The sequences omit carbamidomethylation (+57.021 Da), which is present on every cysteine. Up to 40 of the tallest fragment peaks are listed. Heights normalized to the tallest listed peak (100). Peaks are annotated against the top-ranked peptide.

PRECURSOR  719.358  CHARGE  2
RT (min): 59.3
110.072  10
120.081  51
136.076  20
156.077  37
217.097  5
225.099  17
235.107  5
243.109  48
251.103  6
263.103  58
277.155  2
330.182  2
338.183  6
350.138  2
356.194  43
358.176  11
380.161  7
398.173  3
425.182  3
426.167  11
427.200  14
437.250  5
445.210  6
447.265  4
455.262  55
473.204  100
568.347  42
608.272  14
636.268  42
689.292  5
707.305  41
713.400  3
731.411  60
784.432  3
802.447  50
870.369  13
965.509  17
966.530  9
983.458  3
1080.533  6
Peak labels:
156.077,y1
243.109,y2
356.194,y3
455.262,y4
568.347,y5
731.411,y6
802.447,y7
965.509,y8
1080.533,y9
358.176,b3
473.204,b4
636.268,b5
707.305,b6
870.369,b7
983.458,b8
225.099,y2-18
338.183,y3-18
437.250,y4-18
713.400,y6-18
784.432,y7-18
689.292,b6-18
330.182,a3
445.210,a4
608.272,a5
235.107,int(YA)
263.103,int(FD)
277.155,int(YI)
350.138,int(DYA)
398.173,int(YAY)
426.167,int(FDY)
447.265,int(AYIV)
110.072,imm(H)
120.081,imm(F)
136.076,imm(Y)
Best match: [Gln->pyro-Glu]-QVFDYAYIVLSH, very strong
Molecular formula: C70H96N14O19 | Calculated mass: 1436.6976 Da | Explained intensity: 95% | From protein: Terminal nucleotidyltransferase 4A (TENT4A, Q5XG87) | Location: 502-513 | Residues whose order the peaks leave open: Q1-F3

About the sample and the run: Sampled organism(s): Homo sapiens. For these spectra the fragmentation method was HCD.